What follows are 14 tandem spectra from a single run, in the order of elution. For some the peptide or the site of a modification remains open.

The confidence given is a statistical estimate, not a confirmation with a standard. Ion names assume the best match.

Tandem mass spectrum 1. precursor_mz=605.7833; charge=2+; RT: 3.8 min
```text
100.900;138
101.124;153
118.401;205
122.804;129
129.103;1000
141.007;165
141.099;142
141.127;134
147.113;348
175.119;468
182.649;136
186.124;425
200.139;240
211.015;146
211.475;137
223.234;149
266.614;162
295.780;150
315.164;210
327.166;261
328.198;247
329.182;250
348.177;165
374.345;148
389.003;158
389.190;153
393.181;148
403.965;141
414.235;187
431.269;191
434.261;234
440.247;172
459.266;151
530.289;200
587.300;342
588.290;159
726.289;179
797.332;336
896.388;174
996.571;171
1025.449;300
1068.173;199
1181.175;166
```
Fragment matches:
* 129.10 = y1-H2O
* 147.11 = y1
* 186.12 = b2
* 315.16 = b3
* 414.24 = b4
* 726.29 = y6
* 797.33 = y7
* 896.39 = y8
* 1025.45 = y9
Peptide candidates:
1. GKEVASDM[+15.9949]TEK (fair)

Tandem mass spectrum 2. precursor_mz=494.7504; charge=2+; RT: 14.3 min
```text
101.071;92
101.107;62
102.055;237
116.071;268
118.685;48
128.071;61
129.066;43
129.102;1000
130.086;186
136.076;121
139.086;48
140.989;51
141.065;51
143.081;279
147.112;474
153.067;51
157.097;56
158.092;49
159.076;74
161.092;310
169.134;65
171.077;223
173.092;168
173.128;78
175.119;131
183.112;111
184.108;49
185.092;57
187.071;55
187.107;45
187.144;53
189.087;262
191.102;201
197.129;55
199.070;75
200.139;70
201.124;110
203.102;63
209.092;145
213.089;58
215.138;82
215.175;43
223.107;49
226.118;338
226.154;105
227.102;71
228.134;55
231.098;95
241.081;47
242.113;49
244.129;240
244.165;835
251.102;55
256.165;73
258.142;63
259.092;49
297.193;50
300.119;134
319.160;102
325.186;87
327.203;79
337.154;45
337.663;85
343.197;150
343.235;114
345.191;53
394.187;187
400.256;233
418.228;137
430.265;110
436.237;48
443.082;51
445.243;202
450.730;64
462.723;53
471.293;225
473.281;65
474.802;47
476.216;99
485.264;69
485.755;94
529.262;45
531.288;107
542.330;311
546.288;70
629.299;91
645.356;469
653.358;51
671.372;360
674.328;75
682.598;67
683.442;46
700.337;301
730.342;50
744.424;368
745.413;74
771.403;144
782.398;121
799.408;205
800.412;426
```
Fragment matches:
* 101.11 = immonium K
* 102.06 = immonium E
* 129.10 = y1-H2O
* 130.09 = y1-NH3
* 147.11 = y1
* 161.09 = a2
* 171.08 = b2-H2O
* 189.09 = b2
* 226.12 = int AGP
* 300.12 = b3-H2O
* 325.19 = int AGPV
* 343.24 = y3
* 400.26 = y4
* 471.29 = y5
* 542.33 = y6
* 653.36 = y7-H2O
* 671.37 = y7
* 782.40 = y8-H2O
* 800.41 = y8
Peptide candidates:
1. STEEAAGPVK (firm)

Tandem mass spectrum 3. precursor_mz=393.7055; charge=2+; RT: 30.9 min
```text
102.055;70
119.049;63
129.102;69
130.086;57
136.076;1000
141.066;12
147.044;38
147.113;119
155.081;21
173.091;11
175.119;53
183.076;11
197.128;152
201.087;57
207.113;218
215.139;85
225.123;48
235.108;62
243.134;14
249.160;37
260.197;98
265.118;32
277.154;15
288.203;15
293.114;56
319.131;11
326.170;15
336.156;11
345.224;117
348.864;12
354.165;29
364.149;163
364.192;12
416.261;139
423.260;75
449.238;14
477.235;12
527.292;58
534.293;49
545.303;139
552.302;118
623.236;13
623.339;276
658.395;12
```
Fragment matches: none
Peptide candidates: unidentified

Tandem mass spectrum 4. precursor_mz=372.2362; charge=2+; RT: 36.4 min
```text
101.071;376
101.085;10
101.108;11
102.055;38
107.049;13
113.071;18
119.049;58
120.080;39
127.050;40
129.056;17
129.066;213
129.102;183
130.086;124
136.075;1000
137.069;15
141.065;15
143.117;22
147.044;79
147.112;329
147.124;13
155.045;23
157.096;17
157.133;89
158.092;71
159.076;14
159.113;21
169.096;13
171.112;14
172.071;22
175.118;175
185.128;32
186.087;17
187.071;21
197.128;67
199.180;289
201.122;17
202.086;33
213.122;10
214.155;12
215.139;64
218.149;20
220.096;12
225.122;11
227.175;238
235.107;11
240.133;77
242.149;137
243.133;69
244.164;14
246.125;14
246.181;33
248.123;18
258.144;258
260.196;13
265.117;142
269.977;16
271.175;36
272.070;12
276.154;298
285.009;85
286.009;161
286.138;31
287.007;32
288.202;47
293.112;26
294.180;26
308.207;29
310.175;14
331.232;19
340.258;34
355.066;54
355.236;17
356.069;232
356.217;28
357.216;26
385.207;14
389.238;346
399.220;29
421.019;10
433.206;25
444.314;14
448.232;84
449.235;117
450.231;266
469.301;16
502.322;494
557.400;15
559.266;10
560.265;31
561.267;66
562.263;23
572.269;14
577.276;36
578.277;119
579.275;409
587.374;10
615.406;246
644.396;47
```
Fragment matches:
* 101.07 = a2
* 101.11 = immonium K
* 102.06 = immonium E
* 129.07 = b2
* 129.10 = y1-H2O
* 130.09 = y1-NH3
* 147.11 = y1
* 214.16 = a3
* 242.15 = b3
* 258.14 = y2-H2O
* 276.15 = y2
* 308.21 = y5²⁺
* 340.26 = int ILI
* 355.24 = b4
* 356.22 = int LIE
* 389.24 = y3
* 469.30 = int ILIE
* 502.32 = y4
* 615.41 = y5
Peptide candidates:
1. GAILIEK (fair)

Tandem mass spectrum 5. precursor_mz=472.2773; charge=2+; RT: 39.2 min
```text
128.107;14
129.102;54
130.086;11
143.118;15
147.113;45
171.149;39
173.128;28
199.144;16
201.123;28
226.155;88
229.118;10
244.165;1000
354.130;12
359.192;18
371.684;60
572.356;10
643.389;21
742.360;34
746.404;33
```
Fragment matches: none
Peptide candidates: not identified

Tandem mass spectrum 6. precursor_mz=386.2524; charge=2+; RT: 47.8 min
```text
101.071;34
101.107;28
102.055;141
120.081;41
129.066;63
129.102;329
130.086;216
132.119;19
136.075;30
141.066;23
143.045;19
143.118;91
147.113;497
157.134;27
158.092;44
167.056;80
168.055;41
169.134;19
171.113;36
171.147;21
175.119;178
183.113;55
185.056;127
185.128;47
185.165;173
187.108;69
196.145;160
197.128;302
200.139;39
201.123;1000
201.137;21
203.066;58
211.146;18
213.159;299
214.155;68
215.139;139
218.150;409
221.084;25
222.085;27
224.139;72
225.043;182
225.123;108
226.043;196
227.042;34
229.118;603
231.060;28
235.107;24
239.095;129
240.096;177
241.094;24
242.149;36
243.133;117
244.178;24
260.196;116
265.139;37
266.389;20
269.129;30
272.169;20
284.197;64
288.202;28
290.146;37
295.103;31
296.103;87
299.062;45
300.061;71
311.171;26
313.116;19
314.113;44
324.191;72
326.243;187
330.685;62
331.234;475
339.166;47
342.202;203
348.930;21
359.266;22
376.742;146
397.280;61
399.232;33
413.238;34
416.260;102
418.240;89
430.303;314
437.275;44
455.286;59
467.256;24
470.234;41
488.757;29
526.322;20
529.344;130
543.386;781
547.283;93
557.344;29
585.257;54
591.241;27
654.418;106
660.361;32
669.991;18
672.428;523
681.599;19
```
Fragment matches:
* 101.11 = immonium K
* 102.06 = immonium E
* 129.10 = y1-H2O
* 130.09 = y1-NH3
* 147.11 = y1
* 157.13 = int LA-CO
* 185.13 = int LA
* 185.17 = int IV-CO
* 200.14 = y2-H2O
* 201.12 = a2
* 213.16 = int IV
* 215.14 = int EI-CO
* 218.15 = y2
* 225.12 = int EI-H2O
* 229.12 = b2
* 243.13 = int EI
* 284.20 = int VLA
* 324.19 = b3-H2O
* 326.24 = int IVL
* 331.23 = y3
* 342.20 = b3
* 397.28 = int IVLA
* 430.30 = y4
* 455.29 = int EIVL
* 543.39 = y5
* 654.42 = y6-H2O
* 672.43 = y6
Peptide candidates:
1. VEIVLAK (good)

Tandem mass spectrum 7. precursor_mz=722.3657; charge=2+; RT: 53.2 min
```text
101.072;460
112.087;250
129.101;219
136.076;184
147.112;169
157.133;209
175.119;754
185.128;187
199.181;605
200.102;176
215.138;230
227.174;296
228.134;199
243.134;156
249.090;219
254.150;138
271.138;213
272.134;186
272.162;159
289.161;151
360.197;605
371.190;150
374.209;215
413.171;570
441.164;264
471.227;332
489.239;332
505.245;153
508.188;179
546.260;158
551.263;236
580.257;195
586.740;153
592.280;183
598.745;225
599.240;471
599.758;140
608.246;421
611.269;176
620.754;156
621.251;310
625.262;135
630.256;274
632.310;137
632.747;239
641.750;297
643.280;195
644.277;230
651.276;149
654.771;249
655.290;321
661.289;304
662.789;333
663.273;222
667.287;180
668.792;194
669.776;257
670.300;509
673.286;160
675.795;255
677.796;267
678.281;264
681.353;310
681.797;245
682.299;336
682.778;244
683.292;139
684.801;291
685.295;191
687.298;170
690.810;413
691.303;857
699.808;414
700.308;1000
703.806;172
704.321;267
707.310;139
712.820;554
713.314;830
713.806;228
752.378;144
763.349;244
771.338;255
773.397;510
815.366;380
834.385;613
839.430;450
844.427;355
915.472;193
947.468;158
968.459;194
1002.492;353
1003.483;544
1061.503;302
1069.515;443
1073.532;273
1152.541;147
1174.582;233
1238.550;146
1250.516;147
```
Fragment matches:
* 101.07 = immonium Q
* 112.09 = immonium R-NH3
* 175.12 = y1
* 215.14 = a2
* 243.13 = b2
* 371.19 = b3
* 773.40 = y6
* 844.43 = y7
* 915.47 = y8
* 1002.49 = y9
* 1073.53 = y10
Peptide candidates:
1. LEQASAAPVC[+57.0215]LER (good)
Another precursor seems to contribute: AAQLNIAMTNGNAR, charge 2, m/z 722.87; its peaks: b3 271.14, y3 360.20, y6 632.31, y7 763.35, y8 834.39, y9 947.47

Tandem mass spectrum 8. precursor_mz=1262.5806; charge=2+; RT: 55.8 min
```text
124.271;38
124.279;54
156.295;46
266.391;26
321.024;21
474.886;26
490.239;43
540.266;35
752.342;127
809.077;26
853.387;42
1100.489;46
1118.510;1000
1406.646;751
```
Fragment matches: none
Peptide candidates: no peptide assigned

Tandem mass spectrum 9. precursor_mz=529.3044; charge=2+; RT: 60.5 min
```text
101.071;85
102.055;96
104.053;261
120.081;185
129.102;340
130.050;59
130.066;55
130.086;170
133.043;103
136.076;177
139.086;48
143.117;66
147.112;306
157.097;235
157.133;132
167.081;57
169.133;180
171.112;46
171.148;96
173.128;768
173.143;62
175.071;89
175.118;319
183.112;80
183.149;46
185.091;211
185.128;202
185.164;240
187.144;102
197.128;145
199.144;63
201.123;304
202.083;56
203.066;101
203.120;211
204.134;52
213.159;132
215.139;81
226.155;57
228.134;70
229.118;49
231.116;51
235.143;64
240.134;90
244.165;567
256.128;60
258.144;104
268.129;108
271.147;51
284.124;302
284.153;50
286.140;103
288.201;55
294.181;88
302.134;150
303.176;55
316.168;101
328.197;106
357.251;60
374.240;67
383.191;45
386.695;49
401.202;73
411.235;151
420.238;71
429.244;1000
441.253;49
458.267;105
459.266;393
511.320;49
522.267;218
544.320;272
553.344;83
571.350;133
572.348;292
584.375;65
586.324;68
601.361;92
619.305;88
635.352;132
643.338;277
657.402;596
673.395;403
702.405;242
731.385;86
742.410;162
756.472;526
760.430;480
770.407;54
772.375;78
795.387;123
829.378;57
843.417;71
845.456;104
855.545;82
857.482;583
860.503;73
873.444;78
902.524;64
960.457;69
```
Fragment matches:
* 173.13 = a2
* 175.12 = y1
* 183.11 = b2-H2O
* 201.12 = b2
* 268.13 = int PST-H2O
* 286.14 = int PST
* 288.20 = y2
* 328.20 = y6-H2O²⁺
* 420.24 = y8-H2O²⁺
* 429.24 = y8²⁺
* 441.25 = y4-H2O
* 459.27 = y4
* 572.35 = y5
* 673.40 = y6
* 760.43 = y7
* 770.41 = b8
* 857.48 = y8
Peptide candidates:
1. SLPSTIGNLR (good)
Another precursor seems to contribute: GVTVTGLNGLK, charge 2, m/z 529.81; its peaks: y1 147.11, b2 157.10, b3 258.14, y6 601.36, b8 742.41, y9 902.52

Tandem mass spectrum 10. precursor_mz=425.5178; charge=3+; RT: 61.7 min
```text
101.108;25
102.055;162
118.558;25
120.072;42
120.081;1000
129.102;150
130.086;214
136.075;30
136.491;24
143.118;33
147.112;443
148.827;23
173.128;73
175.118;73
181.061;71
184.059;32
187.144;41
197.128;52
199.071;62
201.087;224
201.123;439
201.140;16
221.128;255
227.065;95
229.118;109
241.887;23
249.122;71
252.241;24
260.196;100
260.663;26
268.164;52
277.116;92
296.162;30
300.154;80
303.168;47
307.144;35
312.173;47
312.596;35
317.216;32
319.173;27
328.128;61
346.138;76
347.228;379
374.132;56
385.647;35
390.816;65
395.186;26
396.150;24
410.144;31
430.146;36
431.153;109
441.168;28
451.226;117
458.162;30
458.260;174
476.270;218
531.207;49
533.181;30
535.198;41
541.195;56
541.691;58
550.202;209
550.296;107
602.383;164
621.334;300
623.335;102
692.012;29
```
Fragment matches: none
Peptide candidates: no confident match

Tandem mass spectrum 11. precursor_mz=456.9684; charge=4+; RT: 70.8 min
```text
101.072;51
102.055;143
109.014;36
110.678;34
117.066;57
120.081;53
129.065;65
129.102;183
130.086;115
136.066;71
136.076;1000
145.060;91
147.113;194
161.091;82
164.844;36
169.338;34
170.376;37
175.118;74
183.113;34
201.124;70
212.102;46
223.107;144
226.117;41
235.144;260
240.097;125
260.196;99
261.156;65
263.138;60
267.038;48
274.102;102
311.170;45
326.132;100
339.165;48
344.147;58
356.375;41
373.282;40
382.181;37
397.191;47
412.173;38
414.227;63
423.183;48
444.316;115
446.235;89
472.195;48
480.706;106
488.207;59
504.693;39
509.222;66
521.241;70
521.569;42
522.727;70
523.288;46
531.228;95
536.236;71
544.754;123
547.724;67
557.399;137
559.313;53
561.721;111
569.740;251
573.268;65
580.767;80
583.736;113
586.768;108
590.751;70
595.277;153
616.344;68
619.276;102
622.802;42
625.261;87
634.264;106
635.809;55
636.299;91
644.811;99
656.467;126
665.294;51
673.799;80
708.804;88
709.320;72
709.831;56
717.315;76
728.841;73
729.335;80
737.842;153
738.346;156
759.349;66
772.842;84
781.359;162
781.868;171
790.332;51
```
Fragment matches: none
Peptide candidates: not identified

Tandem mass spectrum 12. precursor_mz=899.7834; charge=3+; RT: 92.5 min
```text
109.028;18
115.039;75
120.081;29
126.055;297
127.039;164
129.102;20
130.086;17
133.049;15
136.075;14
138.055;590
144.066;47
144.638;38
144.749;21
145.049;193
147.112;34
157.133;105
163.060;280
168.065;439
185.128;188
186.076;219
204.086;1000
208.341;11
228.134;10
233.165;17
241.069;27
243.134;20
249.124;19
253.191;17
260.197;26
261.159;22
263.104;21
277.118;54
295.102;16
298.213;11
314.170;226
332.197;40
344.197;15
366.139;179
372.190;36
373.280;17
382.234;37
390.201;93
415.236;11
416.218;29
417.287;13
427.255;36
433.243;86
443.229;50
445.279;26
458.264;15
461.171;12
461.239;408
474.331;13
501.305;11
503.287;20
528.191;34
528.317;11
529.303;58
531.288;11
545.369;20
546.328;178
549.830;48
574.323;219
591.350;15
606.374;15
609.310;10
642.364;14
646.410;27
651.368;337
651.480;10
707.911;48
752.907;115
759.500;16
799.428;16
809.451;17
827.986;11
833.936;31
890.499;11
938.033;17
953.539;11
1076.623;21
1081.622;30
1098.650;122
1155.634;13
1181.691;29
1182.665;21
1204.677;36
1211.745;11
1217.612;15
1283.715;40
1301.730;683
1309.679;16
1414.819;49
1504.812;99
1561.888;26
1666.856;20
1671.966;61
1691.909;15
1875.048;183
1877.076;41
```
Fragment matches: none
Peptide candidates: none found

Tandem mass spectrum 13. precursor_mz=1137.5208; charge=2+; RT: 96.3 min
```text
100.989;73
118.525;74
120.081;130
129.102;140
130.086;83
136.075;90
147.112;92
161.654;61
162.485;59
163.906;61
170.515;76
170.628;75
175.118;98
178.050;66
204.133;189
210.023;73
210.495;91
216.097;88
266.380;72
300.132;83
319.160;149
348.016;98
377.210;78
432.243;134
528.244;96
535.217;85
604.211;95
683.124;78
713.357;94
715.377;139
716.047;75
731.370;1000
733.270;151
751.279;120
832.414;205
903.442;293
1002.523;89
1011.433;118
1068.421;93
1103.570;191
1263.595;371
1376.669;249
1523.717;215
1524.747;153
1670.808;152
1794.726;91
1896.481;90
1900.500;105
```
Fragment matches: none
Peptide candidates: unassigned

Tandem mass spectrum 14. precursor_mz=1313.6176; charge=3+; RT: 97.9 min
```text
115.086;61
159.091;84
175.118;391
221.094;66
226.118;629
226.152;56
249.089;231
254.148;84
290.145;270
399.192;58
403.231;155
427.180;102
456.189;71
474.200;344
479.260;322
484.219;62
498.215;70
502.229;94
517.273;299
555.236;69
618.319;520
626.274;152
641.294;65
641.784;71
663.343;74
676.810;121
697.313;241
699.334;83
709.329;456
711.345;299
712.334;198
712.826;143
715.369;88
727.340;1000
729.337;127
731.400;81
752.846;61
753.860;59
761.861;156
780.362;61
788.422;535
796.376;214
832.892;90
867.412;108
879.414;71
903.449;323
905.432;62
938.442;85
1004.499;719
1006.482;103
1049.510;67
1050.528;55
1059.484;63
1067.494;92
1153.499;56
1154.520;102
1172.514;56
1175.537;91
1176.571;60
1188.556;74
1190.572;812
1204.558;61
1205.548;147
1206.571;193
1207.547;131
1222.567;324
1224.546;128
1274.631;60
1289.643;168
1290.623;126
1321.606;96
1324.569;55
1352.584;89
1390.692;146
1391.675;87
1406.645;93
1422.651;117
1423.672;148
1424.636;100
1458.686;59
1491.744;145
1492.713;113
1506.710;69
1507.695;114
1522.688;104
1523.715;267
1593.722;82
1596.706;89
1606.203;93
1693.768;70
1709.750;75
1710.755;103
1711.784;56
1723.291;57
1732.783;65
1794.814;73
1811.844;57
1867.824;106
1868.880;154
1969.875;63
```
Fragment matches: none
Peptide candidates: no confident match

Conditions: Biological source: Marchantia polymorpha. The study compares Marchantia polymorpha knock-down mutants of the FERONIA homolog (Mpfer-1) and the MARIS homolog (Mpmri-1) with wild-type Tak-1 and Tak-2 by transcriptomics and proteomics. It asks how these cell wall integrity components regulate defense and abscisic acid responses. Sample conditions: run type: fraction series; material: thallus with rhizoids; pooled conditions: Tak-1, Tak-2, Mpfer-1, Mpmri-1; extract: strong cation exchange fractionation; fraction: SCX fraction 5. The protein sample was treated with trypsin for digestion. Spectra were recorded on Q Exactive Plus using HCD fragmentation.